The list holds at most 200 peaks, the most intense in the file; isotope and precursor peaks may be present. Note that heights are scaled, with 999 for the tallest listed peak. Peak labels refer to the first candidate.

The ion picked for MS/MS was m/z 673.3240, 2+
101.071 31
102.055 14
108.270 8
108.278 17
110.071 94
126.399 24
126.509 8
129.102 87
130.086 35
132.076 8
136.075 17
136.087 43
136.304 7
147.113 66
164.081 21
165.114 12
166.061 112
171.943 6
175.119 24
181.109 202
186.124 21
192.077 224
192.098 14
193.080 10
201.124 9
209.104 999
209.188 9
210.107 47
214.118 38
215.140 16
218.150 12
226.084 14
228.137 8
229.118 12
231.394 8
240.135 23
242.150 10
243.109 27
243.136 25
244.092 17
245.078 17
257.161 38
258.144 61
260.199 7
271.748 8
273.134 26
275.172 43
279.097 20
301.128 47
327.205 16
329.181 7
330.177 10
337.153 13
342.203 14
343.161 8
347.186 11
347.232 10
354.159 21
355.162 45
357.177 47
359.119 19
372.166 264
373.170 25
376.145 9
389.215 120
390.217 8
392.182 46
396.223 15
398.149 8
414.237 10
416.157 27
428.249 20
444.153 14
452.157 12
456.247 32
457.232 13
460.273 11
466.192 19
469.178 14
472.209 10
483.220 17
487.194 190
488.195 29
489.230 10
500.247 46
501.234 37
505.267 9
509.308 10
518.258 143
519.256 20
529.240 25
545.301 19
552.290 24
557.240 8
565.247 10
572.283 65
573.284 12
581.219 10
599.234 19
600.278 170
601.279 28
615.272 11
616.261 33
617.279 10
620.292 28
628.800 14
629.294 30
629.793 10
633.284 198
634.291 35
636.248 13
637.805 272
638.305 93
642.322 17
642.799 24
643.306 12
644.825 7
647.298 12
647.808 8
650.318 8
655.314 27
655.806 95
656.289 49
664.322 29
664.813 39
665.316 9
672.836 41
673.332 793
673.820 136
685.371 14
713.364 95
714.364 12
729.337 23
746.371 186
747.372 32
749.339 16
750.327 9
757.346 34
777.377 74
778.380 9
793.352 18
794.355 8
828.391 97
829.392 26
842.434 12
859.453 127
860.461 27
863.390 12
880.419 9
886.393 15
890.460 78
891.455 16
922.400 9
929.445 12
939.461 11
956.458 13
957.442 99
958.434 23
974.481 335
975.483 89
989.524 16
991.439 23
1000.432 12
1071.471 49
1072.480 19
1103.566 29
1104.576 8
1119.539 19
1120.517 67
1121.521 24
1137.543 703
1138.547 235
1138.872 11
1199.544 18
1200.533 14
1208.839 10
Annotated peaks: {"147.11": "y1 +K", "275.17": "y2 +Q", "389.22": "y3 +N", "518.26": "y4 +E", "633.28": "y5 +D", "746.37": "y6 +I", "859.45": "y7 +I", "974.48": "y8 +D", "1137.54": "y9 +Y", "637.81": "y10++ +H", "209.10": "b2 +AH", "372.17": "b3 +Y", "487.19": "b4 +D", "600.28": "b5 +I", "713.36": "b6 +I", "828.39": "b7 +D", "957.44": "b8 +E", "1071.47": "b9 +N", "1199.54": "b10 +Q", "129.10": "y1-H2O", "130.09": "y1-NH3", "257.16": "y2-H2O", "258.14": "y2-NH3", "500.25": "y4-H2O", "501.23": "y4-NH3", "615.27": "y5-H2O", "616.26": "y5-NH3", "729.34": "y6-NH3", "842.43": "y7-NH3", "1119.54": "y9-H2O", "1120.52": "y9-NH3", "628.80": "y10-H2O++", "629.29": "y10-NH3++", "354.16": "b3-H2O", "181.11": "a2", "572.28": "a5", "685.37": "a6", "664.32": "prec-H2O++", "664.81": "prec-NH3++", "201.12": "DI-CO internal", "226.08": "EN-H2O internal", "229.12": "DI internal", "243.11": "NQ internal", "244.09": "EN internal", "245.08": "DE internal", "273.13": "HY-CO internal", "279.10": "YD internal", "301.13": "HY internal", "342.20": "DII internal", "359.12": "DEN internal", "392.18": "YDI internal", "416.16": "HYD internal", "457.23": "DIID internal", "505.27": "YDII internal", "529.24": "HYDI internal", "101.07": "Q immonium", "102.06": "E immonium", "110.07": "H immonium", "136.08": "Y immonium", "210.11": "b2 13C", "373.17": "b3 13C", "390.22": "y3 13C", "488.20": "b4 13C", "573.28": "a5 13C", "601.28": "b5 13C", "629.79": "y10-NH3++ 13C", "634.29": "y5 13C", "638.31": "y10++ 13C", "665.32": "prec-NH3++ 13C", "714.36": "b6 13C", "747.37": "y6 13C", "829.39": "b7 13C", "860.46": "y7 13C", "975.48": "y8 13C", "1072.48": "b9 13C", "1121.52": "y9-NH3 13C", "1138.55": "y9 13C"}
Top candidate: AHYDIIDENQK
Estimated confidence: near certain
Could also be: none found
Modifications: none
Chemical formula: C58H88N16O21
Monoisotopic mass: 1344.6310 Da
Observed mass: 1344.633 Da
Residues the ladder does not order: none

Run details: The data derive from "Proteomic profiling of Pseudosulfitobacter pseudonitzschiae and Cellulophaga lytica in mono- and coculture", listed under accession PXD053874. Species listed for the study: Cellulophaga lytica and Pseudosulfitobacter pseudonitzschiae. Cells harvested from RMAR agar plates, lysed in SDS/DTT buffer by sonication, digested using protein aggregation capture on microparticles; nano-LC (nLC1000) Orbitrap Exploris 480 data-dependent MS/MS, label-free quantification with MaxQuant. Experimental condition: material: cells from agar colonies; medium: RMAR agar (1.2% agar). The proteins had been digested by trypsin. Tandem mass spectra were obtained on Orbitrap Exploris 480 by means of HCD fragmentation.